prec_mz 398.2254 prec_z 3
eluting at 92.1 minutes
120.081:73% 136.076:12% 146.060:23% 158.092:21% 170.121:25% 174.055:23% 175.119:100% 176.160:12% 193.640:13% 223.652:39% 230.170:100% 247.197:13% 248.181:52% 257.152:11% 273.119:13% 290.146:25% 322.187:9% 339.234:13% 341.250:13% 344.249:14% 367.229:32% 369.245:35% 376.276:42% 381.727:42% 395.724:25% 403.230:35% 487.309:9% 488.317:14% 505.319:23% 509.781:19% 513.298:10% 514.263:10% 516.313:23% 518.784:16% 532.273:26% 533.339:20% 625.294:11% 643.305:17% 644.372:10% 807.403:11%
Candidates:
  (tmt)-RFQELDR [0.99]
PTMs: a TMT 6/10/11-plex tag on the N-terminus | Precursor error: -1.6 ppm | Share of listed intensity explained: 52% | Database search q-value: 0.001 | Precursor neutral mass: 1191.654 Da | Stretches of unproven order: none
Marked peaks:
175.119: y1
290.146: y2
403.230: y3
532.273: y4
807.403: y6
193.640: b1²⁺
533.339: b2
395.724: b4²⁺
509.781: b6²⁺
158.092: y1-NH3
273.119: y2-NH3
514.263: y4-H2O
643.305: y5-NH3
516.313: b2-NH3
644.372: b3-NH3
120.081: F immonium
230.170: cleaved tag

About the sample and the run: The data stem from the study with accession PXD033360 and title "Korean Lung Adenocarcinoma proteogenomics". The sample comes from Homo sapiens. The peptides result from digestion with trypsin. Which instrument and fragmentation? Q Exactive and HCD.